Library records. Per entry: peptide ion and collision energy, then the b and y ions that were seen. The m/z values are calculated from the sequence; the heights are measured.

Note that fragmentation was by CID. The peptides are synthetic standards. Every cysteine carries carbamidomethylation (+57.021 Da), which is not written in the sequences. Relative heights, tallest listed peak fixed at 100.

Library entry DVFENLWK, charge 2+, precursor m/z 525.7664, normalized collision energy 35
<215.103, 24> b2
<333.192, 8> y2
<362.171, 4> b3
<418.719, 19> y6(2+)
<446.276, 1> y3
<468.253, 1> y7(2+)
<491.214, 3> b4
<560.319, 5> y4
<605.257, 1> b5
<689.362, 13> y5
<718.341, 6> b6
<836.430, 100> y6
<904.420, 6> b7
<935.499, 1> y7

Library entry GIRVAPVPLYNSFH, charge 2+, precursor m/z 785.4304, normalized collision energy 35
<303.145, 7> y2
<327.214, 7> b3
<347.224, 1> b7(2+)
<390.177, 5> y3
<426.282, 5> b4
<439.214, 1> y7(2+)
<452.292, 2> b9(2+)
<497.319, 17> b5
<504.220, 15> y4
<537.274, 1> y9(2+)
<594.372, 2> b6
<622.327, 3> y11(2+)
<634.362, 10> b12(2+)
<667.283, 18> y5
<693.441, 100> b7
<700.378, 17> y12(2+)
<707.896, 10> b13(2+)
<756.920, 5> y13(2+)
<780.367, 1> y6
<790.493, 1> b8
<877.420, 73> y7
<903.577, 20> b9
<976.489, 2> y8
<1066.641, 22> b10
<1073.542, 19> y9
<1144.579, 5> y10
<1180.684, 14> b11
<1243.647, 4> y11
<1267.716, 13> b12
<1399.748, 1> y12
<1414.784, 51> b13

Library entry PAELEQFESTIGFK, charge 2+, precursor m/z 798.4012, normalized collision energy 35
<294.181, 6> y2
<298.140, 32> b3
<351.203, 25> y3
<391.208, 3> y7(2+)
<411.224, 40> b4
<464.287, 12> y4
<540.266, 50> b5
<565.334, 22> y5
<593.293, 3> y10(2+)
<652.366, 56> y6
<668.325, 47> b6
<714.356, 1> y12(2+)
<781.409, 74> y7
<815.393, 13> b7
<928.477, 94> y8
<944.436, 16> b8
<1031.468, 8> b9
<1056.536, 97> y9
<1132.516, 6> b10
<1185.579, 100> y10
<1245.600, 4> b11
<1298.663, 43> y11
<1302.621, 4> b12
<1427.705, 27> y12
<1449.690, 6> b13
<1498.742, 8> y13

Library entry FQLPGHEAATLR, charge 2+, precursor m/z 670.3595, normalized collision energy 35
<276.134, 35> b2
<288.203, 1> y2
<389.218, 17> b3
<389.251, 17> y3
<399.217, 7> y7(2+)
<405.201, 1> b7(2+)
<427.728, 3> y8(2+)
<460.288, 3> y4
<476.238, 36> b9(2+)
<476.254, 36> y9(2+)
<486.271, 1> b4
<526.762, 1> b10(2+)
<531.325, 8> y5
<532.796, 54> y10(2+)
<543.293, 1> b5
<583.304, 1> b11(2+)
<596.825, 1> y11(2+)
<660.367, 7> y6
<680.352, 2> b6
<797.426, 4> y7
<809.394, 2> b7
<854.448, 7> y8
<880.431, 1> b8
<951.468, 100> b9
<951.501, 100> y9
<1052.516, 1> b10
<1064.585, 14> y10
<1165.600, 2> b11
<1192.643, 1> y11

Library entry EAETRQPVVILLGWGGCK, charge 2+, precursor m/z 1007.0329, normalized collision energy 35
<307.143, 4> y2
<330.130, 1> b3
<364.165, 8> y3
<421.186, 36> y4
<431.177, 1> b4
<502.273, 2> y9(2+)
<562.309, 4> b10(2+)
<587.278, 18> b5
<601.342, 1> y11(2+)
<607.266, 19> y5
<618.851, 3> b11(2+)
<664.287, 98> y6
<675.393, 2> b12(2+)
<713.897, 3> y13(2+)
<715.337, 20> b6
<777.371, 53> y7
<791.948, 4> y14(2+)
<796.943, 3> b14(2+)
<812.390, 4> b7
<825.454, 3> b15(2+)
<842.472, 100> y15(2+)
<853.965, 4> b16(2+)
<890.455, 79> y8
<906.993, 13> y16(2+)
<911.458, 31> b8
<933.980, 13> b17(2+)
<942.512, 31> y17(2+)
<1003.539, 1> y9
<1010.527, 2> b9
<1102.608, 29> y10
<1123.611, 63> b10
<1201.676, 3> y11
<1236.695, 47> b11
<1298.729, 36> y12
<1349.779, 93> b12
<1406.800, 23> b13
<1426.787, 11> y13
<1582.889, 2> y14
<1592.880, 26> b14
<1649.901, 9> b15
<1683.936, 1> y15
<1706.922, 5> b16
<1812.979, 1> y16
<1866.953, 5> b17
<1884.016, 1> y17